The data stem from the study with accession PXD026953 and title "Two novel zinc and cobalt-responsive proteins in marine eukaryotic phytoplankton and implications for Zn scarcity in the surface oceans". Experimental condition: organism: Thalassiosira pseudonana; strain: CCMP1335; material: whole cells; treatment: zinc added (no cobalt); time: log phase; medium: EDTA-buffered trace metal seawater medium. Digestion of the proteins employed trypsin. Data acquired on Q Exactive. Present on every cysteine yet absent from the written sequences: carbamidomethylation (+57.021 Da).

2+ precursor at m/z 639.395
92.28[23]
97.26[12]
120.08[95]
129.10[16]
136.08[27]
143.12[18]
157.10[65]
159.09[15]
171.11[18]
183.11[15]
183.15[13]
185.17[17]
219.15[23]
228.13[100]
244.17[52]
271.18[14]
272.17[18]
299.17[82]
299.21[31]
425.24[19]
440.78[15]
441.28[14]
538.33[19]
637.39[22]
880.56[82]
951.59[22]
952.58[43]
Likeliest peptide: VGAVAPIDVIVPK
Match probability: 90%
PTMs: none
Chemical formula: C60H104N14O16
Calculated mass: 1276.7755 Da
Intensity explained: 56%
Backbone bonds with an ion: 5 of 12
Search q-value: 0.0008
Protein match: 60S acidic ribosomal protein P0 (THAPSDRAFT_25812, B8CG46)
Neutral mass: 1276.775 Da
Annotated peaks:
129.10  a2
157.10  b2
228.13  b3
244.17  y2
299.17  internal GAVA
425.24  internal PIDV
440.78  y8²⁺
538.33  internal PIDVI
637.39  internal PIDVIV
880.56  y8
951.59  y9